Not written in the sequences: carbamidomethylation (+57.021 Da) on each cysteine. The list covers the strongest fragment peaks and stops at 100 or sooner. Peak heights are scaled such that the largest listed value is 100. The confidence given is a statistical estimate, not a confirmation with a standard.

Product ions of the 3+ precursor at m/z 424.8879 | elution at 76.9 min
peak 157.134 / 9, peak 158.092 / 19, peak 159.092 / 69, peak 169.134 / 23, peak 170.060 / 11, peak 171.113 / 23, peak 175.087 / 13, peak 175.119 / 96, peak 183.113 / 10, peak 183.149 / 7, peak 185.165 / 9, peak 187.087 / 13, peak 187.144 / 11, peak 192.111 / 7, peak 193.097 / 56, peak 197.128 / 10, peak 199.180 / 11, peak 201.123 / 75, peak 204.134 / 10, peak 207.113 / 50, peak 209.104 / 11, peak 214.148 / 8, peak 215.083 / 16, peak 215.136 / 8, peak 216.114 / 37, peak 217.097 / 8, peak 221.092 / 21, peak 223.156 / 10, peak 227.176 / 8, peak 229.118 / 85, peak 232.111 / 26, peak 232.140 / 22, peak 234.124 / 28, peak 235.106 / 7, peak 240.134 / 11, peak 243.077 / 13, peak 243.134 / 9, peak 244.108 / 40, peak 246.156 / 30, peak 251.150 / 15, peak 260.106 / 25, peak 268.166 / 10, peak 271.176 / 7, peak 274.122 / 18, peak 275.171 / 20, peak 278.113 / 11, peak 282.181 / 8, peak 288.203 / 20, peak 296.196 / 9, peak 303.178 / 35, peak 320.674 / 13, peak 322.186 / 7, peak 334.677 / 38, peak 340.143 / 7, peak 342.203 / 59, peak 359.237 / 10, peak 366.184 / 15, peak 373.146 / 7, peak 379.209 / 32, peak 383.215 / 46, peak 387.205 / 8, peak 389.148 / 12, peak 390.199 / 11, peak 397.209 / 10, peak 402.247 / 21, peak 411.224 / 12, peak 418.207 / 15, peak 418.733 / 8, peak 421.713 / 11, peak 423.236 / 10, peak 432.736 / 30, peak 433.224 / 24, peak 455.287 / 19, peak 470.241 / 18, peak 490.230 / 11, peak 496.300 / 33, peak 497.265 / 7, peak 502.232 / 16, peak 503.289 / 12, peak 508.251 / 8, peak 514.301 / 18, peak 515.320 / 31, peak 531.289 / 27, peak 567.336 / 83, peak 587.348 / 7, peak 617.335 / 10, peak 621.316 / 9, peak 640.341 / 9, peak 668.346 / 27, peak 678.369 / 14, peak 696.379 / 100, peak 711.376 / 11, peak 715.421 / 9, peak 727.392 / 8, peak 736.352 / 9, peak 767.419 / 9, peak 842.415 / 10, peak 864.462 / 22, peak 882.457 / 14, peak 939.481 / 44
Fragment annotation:
175.119 y1 +R
246.156 y2 +A
383.215 y3 +H
192.111 y3^2
496.300 y4 +L
567.336 y5 +A
696.379 y6 +E
882.457 y7 +W
939.481 y8 +G
470.241 y8^2
171.113 b2 +LG
158.092 y1-NH3
366.184 y3-NH3
678.369 y6-H2O
278.113 internal GYG
322.186 internal ALH
159.092 Imm-W
Interpretation: LGYGWEALHAR
Estimated probability: 99%
Modified residues: none | Molecular formula: C59H85N17O15 | Monoisotopic mass: 1271.6411 Da | Precursor error: +0.6 ppm | Matched intensity: 30% | From protein: CaiB/BaiF family protein (SPO2040, Q5LRT4) | Residues: 104-114 | Organism: Ruegeria pomeroyi | Measured neutral mass: 1271.642 Da
Likely interfering peptide: AYGLPVHLDGAR/3 at m/z 423.56, with b2 235.106, y3 303.178, y4 418.207, y5 531.289, y6 668.346, y7 767.419, y8 864.462

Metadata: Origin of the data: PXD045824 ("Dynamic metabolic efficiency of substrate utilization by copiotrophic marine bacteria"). Species in the dataset: Alteromonas macleodii and Ruegeria pomeroyi DSS-3. Sample conditions: strain: DSS-3; material: cells; medium: glucose + acetate. Digestion protease: trypsin. The mass spectrometer was Orbitrap Fusion.